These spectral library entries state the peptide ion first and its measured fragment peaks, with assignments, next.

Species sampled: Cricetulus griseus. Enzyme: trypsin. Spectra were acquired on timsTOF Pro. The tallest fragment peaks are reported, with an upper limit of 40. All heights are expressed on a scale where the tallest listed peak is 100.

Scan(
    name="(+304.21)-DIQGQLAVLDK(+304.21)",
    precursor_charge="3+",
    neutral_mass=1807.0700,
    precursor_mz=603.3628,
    ions=[(124.044, 10), (159.090, 5), (169.062, 15), (183.088, 5), (193.119, 8), (239.160, 6), (253.244, 42), (255.249, 100), (257.255, 85), (259.099, 6), (261.270, 72), (265.284, 70), (267.291, 86), (283.124, 8), (285.230, 4), (315.178, 5), (331.198, 6), (341.194, 4), (347.296, 5), (407.255, 5), (420.242, 30, "b1"), (424.228, 6), (451.320, 9, "y1"), (504.347, 5), (509.284, 7), (533.328, 35, "b2"), (550.355, 27), (566.352, 20, "y2"), (619.361, 5), (647.368, 6), (661.378, 12, "b3"), (665.460, 4), (679.432, 19, "y3"), (696.402, 5), (718.404, 16, "b4"), (778.493, 6, "y4"), (818.475, 5, "a5"), (846.470, 25, "b5"), (849.523, 6, "y5"), (1009.633, 11)]
)
Estimated confidence: 95%

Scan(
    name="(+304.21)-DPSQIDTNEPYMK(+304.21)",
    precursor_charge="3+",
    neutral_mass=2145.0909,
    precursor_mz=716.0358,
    ions=[(110.073, 7), (136.071, 19), (147.095, 4), (197.129, 5), (199.071, 3), (203.102, 4), (230.170, 5), (233.125, 4), (253.244, 76), (255.250, 95), (259.264, 100), (263.276, 95), (267.290, 100), (277.119, 5), (287.126, 4), (289.127, 4), (305.217, 7), (333.155, 5), (345.253, 3), (349.223, 4), (357.694, 3), (420.241, 25, "b1"), (451.320, 18, "y1"), (576.332, 3, "a3"), (582.358, 34, "y2"), (586.315, 16, "b3-H2O"), (604.331, 18, "b3"), (686.383, 3), (704.389, 9, "a4"), (714.374, 5, "b4-H2O"), (732.384, 53, "b4"), (745.424, 25, "y3"), (817.472, 4, "a5"), (842.475, 55, "y4"), (845.475, 13, "b5"), (960.495, 13, "b6"), (1033.573, 5), (1062.539, 3), (1304.627, 4, "b9"), (1429.811, 30)]
)
Estimated confidence: 99%